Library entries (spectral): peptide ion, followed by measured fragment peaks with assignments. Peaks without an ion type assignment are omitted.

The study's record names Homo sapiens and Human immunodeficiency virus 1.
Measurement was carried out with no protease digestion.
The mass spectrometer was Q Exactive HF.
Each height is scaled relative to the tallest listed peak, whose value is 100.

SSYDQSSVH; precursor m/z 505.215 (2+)
72.081	6	V immonium
84.045	6	Q-NH3 immonium
101.071	6	Q immonium
110.072	10	H immonium
136.076	100	Y immonium
147.076	35	a2
156.077	42	y1
157.061	2	b2-H2O
175.072	26	b2
216.098	1	int. QS
223.108	17	int. SY-CO
233.092	4	int. SY-H2O
244.093	3	int. DQ
251.103	10	int. SY
255.145	8	y2
279.098	12	int. YD
313.114	1	int. DQS-H2O
320.124	10	b3-H2O
331.125	1	int. DQS
342.178	8	y3
366.130	2	int. SYD
402.198	1	int. QSSV
407.156	3	int. YDQ
411.199	1	y4-H2O
429.209	19	y4
435.152	1	b4-H2O
453.161	2	b4
539.258	6	y5-H2O
540.242	17	y5-NH3
557.268	13	y5
563.210	2	b5-H2O
654.284	2	y6-H2O
655.267	2	y6-NH3
672.295	30	y6
835.359	15	y7
Reliability: 0.99

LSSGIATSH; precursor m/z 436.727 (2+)
74.060	3	T immonium
86.096	100	L/I immonium
110.071	11	H immonium
143.118	3	int. GI-CO
156.077	22	y1
171.113	2	int. GI
173.129	32	a2
183.113	7	b2-H2O
201.124	20	b2
225.098	4	y2-H2O
240.135	6	int. SGI-H2O
243.109	14	y2
258.145	2	int. SGI
270.145	4	b3-H2O
327.166	1	b4-H2O
344.157	10	y3
397.183	4	y4-H2O
415.194	22	y4
528.278	4	y5
585.300	6	y6
654.320	14	y7-H2O
672.331	8	y7
759.364	3	y8
Reliability: 0.99